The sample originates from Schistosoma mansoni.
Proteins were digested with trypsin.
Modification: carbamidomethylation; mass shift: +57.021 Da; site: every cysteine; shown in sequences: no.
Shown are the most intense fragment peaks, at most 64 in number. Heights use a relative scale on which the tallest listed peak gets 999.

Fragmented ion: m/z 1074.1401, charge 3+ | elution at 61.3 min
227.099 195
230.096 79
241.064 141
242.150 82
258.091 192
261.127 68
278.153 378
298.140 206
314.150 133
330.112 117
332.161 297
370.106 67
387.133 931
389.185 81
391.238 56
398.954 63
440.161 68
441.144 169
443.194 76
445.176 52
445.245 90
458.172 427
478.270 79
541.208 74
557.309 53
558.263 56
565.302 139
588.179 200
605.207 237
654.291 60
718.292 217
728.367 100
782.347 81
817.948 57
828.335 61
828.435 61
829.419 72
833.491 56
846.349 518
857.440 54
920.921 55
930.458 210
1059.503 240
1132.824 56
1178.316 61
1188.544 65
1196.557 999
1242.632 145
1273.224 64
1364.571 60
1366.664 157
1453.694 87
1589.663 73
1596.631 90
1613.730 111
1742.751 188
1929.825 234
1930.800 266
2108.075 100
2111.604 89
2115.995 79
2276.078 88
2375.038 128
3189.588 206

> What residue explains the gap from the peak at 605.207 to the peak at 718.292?
That is a gap of 113.085, so it matches leucine or isoleucine (L/I) (residue mass 113.084).

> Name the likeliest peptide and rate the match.
CPEAM[Oxidation]LQPSFLGMECSGIHETTYSSIMK - 0.99

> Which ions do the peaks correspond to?
- 278.15: y2
- 391.24: y3
- 478.27: y4
- 565.30: y5
- 728.37: y6
- 829.42: y7
- 930.46: y8
- 1059.50: y9
- 1196.56: y10
- 1366.66: y12
- 1453.69: y13
- 1613.73: y14
- 1742.75: y15
- 258.09: b2
- 387.13: b3
- 458.17: b4
- 605.21: b5
- 718.29: b6
- 846.35: b7
- 261.13: y2-NH3
- 440.16: b4-H2O
- 541.21: b5-CH4SO
- 654.29: b6-CH4SO
- 782.35: b7-CH4SO
- 828.34: b7-H2O
- 1589.66: b14-H2O
- 230.10: a2
- 242.15: int. LQ
- 298.14: int. PEA
- 332.16: int. AM[Oxidation]L
- 389.19: int. M[Oxidation]LQ
- 445.18: int. PEAM[Oxidation]
- 445.25: int. PSFL
- 558.26: int. PEAM[Oxidation]L

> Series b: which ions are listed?
b2, b3, b4, b5, b6 and b7.

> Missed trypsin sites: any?
No, none.

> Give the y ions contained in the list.
y2, y3, y4, y5, y6, y7, y8, y9, y10, y12, y13, y14 and y15.

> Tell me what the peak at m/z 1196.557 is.
m/z 1196.557 is assigned as y10, that is, the last 10 residues (HETTYSSIMK), charge 1+.